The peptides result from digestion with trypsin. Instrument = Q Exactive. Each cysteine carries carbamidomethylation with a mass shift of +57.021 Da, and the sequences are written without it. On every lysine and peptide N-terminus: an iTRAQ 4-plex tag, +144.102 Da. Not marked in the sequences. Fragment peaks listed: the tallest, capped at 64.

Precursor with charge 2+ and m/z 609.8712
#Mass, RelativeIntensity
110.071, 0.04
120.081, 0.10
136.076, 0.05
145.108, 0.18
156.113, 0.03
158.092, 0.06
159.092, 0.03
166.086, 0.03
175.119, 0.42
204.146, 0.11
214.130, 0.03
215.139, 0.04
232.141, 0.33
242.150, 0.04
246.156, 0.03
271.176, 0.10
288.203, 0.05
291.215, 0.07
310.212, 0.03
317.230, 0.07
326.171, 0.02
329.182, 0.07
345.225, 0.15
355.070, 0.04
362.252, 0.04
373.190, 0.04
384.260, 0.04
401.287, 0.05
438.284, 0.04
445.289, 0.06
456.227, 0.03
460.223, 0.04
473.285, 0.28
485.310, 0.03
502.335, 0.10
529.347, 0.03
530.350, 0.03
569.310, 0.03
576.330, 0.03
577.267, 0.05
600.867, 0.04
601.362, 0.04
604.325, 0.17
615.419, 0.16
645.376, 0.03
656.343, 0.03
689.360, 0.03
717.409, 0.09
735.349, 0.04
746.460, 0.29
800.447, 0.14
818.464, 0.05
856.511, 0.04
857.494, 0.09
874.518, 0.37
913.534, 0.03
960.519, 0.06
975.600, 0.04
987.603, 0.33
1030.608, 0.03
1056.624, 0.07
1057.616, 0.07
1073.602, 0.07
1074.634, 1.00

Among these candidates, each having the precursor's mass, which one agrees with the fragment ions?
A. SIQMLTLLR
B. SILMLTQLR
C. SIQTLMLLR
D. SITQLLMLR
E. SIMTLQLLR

(A)

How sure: 99%
Peak labels: 175.119 y1+, 874.518 y7+, 232.141 b1+, 987.603 y8+, 746.460 y6+, 473.285 b3+, 145.108 tag ion, 604.325 b4+, 615.419 y5+, 345.225 b2+, 800.447 b6-H2O+, 204.146 a1+, 502.335 y4+, 271.176 y2-NH3+, 717.409 b5+, 857.494 y7-NH3+, 317.230 a2+, 445.289 a3+, 158.092 y1-NH3+, 818.464 b6+, 288.203 y2+, 401.287 y3+, 601.362 parent-NH3++, 373.190 IQM internal, 600.867 parent-H2O++, 384.260 y3-NH3+, 856.511 y7-H2O+, 242.150 IQ internal, 215.139 LT internal, 576.330 a4+, 485.310 y4-NH3+, 913.534 b7-H2O+